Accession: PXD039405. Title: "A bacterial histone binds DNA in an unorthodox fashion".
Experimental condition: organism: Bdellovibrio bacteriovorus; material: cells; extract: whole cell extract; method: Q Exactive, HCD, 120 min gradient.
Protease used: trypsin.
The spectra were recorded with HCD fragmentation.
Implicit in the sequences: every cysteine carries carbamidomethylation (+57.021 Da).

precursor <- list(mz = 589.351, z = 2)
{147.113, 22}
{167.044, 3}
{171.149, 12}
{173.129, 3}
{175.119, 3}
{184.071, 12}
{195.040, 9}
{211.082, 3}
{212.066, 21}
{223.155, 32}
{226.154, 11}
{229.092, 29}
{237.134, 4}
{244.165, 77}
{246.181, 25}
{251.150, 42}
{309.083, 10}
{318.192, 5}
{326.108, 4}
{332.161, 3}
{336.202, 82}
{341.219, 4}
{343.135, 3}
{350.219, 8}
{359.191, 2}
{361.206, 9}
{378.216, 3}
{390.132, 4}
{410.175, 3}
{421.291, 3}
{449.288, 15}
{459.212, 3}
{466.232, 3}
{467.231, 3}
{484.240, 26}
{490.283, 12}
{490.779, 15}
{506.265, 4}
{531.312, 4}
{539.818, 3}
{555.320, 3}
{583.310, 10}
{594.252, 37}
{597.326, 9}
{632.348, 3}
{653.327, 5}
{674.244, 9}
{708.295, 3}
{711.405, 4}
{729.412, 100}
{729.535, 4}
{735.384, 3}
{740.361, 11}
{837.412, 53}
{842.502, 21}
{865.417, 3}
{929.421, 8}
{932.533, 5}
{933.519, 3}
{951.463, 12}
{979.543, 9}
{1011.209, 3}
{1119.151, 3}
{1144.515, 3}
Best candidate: VVHLPTGIDVK
How sure: 70%
Next best: VVHIPTGIDVK (25%)
The I/L forms fit the peaks equally well.
Measured neutral mass: 1176.687 Da
Fragment ions (best match): 147.113 y1, 171.149 a2, 246.181 y2, 318.192 b3-H2O, 336.202 b3, 350.219 internal VHL, 361.206 y3, 421.291 a4, 449.288 b4, 484.240 internal PTGID, 490.283 y9++, 531.312 y5, 539.818 y10++, 583.310 internal PTGIDV, 711.405 y7-H2O, 729.412 y7, 842.502 y8, 932.533 b9, 979.543 y9